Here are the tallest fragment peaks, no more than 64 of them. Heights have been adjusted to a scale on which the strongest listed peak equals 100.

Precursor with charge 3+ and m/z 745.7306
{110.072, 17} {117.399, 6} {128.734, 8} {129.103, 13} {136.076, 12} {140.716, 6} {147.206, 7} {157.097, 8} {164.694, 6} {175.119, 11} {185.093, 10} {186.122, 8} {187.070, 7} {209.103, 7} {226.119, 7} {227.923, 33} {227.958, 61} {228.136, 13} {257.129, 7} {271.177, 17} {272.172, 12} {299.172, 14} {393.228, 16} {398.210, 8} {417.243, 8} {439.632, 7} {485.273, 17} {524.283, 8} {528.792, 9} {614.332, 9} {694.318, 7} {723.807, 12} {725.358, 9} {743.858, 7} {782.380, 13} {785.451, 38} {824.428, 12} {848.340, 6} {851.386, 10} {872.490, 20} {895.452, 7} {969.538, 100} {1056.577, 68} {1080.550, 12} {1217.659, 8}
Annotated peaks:
* 175.119 = y1 +R
* 417.243 = y3 +LE
* 785.451 = y7
* 393.228 = y7^2
* 872.490 = y8 +S
* 969.538 = y9 +P
* 485.273 = y9^2
* 1056.577 = y10 +S
* 528.792 = y10^2
* 228.136 = b3 +LGG
* 299.172 = b4 +A
* 524.283 = b7 +PGA
* 824.428 = b11
* 895.452 = b12 +A
* 1080.550 = b14 +QG
* 271.177 = a4
* 129.103 = int. GV-CO
* 157.097 = int. GV
* 185.093 = int. SP
* 226.119 = int. GAP
Proposed sequence: LGGAPGAATAGAQGVSPSPSAILER (confidence 99%)
Mods: none
Molecular formula: C95H159N29O33
Calculated mass: 2234.1655 Da
Matched intensity: 58%
Protein: SRC kinase signaling inhibitor 1 isoform X1 (Srcin1, A0AAX6RDT4)
Protein positions: 437-461
Species: Heterocephalus glaber
Order taken from the database: L1-G3, P5-A7, A8-G11, Q13-G14, P19-I22, L23-E24

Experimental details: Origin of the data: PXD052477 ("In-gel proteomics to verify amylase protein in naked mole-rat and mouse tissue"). Species listed for the study: Mus musculus and Heterocephalus glaber. The sample: extract: in-gel tryptic digest. Proteins were subjected to digestion with trypsin. Which instrument and fragmentation? Orbitrap Exploris 480 and HCD.